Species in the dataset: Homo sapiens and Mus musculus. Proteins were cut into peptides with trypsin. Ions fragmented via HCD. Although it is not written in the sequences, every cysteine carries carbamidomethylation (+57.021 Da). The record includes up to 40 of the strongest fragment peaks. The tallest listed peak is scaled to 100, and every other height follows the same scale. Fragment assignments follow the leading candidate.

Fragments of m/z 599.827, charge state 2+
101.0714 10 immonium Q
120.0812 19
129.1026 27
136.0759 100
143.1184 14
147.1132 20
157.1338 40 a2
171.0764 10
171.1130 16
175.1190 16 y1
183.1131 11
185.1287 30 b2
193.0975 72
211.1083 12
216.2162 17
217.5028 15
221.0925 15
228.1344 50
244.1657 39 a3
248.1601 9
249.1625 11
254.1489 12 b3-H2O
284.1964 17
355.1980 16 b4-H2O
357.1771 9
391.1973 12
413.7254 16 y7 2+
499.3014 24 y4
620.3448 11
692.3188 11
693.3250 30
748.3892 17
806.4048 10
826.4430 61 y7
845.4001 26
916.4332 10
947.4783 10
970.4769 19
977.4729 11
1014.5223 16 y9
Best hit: ALSTPTEPVQR (90%)
Elemental formula: C51H87N15O18 | Matched intensity: 31% | Protein match: Proteasome subunit beta type-10 (Psmb10, O35955) | Position in protein: 227-237 | Stretches of unproven order: A1-L2, S3-T4, P5-E7, P8-Q10